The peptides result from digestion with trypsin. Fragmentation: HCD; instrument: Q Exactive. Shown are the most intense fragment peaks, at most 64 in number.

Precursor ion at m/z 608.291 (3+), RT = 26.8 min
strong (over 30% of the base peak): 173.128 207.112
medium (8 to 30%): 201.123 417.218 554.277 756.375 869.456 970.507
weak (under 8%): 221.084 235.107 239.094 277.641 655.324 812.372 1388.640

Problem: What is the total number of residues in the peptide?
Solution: Number of residues: 16.

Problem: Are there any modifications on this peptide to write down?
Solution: No, nothing to report.

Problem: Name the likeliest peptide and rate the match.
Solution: TVSFSDDTTLTTHQNR
Assignment confidence: 99%

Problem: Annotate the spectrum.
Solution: y3 at 417.218; y4 at 554.277; y4^2 at 277.641; y5 at 655.324; y6 at 756.375; y7 at 869.456; y8 at 970.507; y12 at 1388.640; b2 at 201.123; a2 at 173.128; internal SF-28 at 207.112; internal SF at 235.107

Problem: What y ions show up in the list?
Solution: y3, y4, y5, y6, y7, y8 and y12.

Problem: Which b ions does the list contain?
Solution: b2.